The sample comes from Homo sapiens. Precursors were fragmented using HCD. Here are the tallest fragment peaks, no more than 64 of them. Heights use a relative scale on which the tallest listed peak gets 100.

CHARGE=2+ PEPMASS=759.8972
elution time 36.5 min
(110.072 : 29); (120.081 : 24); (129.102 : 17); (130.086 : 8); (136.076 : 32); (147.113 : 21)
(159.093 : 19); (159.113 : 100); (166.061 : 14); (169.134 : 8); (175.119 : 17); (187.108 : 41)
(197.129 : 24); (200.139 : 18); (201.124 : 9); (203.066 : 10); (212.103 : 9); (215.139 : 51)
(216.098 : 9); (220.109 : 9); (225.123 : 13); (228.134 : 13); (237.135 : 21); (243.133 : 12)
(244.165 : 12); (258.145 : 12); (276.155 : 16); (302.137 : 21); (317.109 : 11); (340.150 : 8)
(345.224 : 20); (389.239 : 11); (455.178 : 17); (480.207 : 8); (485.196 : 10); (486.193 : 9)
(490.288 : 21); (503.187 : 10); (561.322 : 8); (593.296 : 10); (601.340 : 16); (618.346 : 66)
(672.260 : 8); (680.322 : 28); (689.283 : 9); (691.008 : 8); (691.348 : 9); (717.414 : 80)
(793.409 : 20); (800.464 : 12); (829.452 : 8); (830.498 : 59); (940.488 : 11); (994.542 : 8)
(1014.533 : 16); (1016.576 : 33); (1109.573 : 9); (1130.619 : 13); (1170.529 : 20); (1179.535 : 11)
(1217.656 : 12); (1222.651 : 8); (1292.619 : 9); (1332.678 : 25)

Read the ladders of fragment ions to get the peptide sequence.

Precursor m/z 759.8972, charge 2+, neutral mass 1517.780 Da.

y series, reading in from the C-terminus, initial value water plus a proton (19.018):
y1 147.113: +128.095 = K
y2 276.155: +129.042 = E
y3 389.239: +113.084 = L/I
y4 490.288: +101.049 = T
y5 561.322: +71.034 = A
y6 618.346: +57.024 = G
y7 717.414: +99.068 = V
y8 830.498: +113.084 = L/I
y9 1016.576: +186.078 = W
y10 1130.619: +114.043 = N
y11 1217.656: +87.037 = S
y12 1332.678: +115.022 = D
From the last y ion to the whole peptide (MH+): 186.11 = a mass that would fit S + V

b series (read from the N-terminus; start 1.007, a proton):
b2 187.108: +186.101 = a mass that would fit S + V
b3 302.137: +115.029 = D
b(n) 689.283: +387.146 = a gap that this step does not resolve

What the steps support is <gap 186.101>DSNWLVGATLEK; they leave the rest open. Leu and Ile weigh the same, so both are written L.

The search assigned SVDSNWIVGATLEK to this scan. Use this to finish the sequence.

SV weighs 186.100, for the gap of 186.101.
Total: 1517.773 Da calculated, 1517.780 Da from the precursor.

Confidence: very strong, 99%
Labelled peaks: 129.10 (y1-H2O), 130.09 (y1-NH3), 147.11 (y1), 159.09 (imm(W)), 159.11 (a2), 187.11 (b2), 197.13 (internal-TL-H2O), 203.07 (internal-DS), 215.14 (internal-TL), 225.12 (internal-LE-H2O), 228.13 (internal-VGA), 243.13 (internal-LE), 258.15 (y2-H2O), 276.16 (y2), 302.14 (b3), 317.11 (internal-DSN), 389.24 (y3), 485.20 (b5-H2O), 490.29 (y4), 503.19 (internal-DSNW), 561.32 (y5), 618.35 (y6), 672.26 (b6-NH3), 689.28 (b6), 717.41 (y7), 830.50 (y8), 1016.58 (y9), 1130.62 (y10), 1217.66 (y11), 1332.68 (y12)